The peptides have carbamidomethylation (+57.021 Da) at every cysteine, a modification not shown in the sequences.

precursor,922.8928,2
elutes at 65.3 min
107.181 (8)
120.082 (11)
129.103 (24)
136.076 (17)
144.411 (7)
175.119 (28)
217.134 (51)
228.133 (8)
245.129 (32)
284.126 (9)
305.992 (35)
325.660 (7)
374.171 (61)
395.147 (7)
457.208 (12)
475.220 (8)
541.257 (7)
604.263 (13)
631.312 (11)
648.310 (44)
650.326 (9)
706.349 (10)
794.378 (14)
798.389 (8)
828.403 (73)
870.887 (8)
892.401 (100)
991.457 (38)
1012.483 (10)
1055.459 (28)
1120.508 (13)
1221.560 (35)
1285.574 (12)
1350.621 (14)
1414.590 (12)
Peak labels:
  175.119 y1 +R
  648.310 y5
  892.401 y7 +PM[Oxidation]
  1055.459 y8 +Y
  1285.574 y10 +TE
  1414.590 y11 +E
  284.126 b3 +GEP
  828.403 y7-CH4SO
  1120.508 y9-CH4SO
  1221.560 y10-CH4SO
  374.171 internal EPF
  475.220 internal PFET
  604.263 internal PFETE
  120.082 Imm-F
  136.076 Imm-Y
Interpretation: GEPFETEYPM[Oxidation]PNFDR
Conf.: 0.99
Chemical formula: C82H113N19O28S; Precursor mass error: -0.7 ppm; Intensity explained: 59%; Backbone bonds with an ion: 7 of 14; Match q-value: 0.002; From protein: Glycine reductase complex component B gamma subunit (Selenocysteine) (grdB, Q185M3); Protein positions: 201-215; Neutral mass: 1843.771 Da; Order not fixed by the main ion series: G1-P3, T6-E7, P9-M10, P11-D14

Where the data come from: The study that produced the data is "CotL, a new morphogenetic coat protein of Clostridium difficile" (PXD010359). Origin (species): Clostridioides difficile 630. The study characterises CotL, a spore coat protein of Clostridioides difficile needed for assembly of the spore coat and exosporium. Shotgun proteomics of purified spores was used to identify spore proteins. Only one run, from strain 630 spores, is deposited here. Sample conditions: strain: 630; material: spores; extract: total spore proteins, urea 8 M. Proteolytic enzyme: trypsin. Instrument: Q Exactive HF; fragmentation: HCD.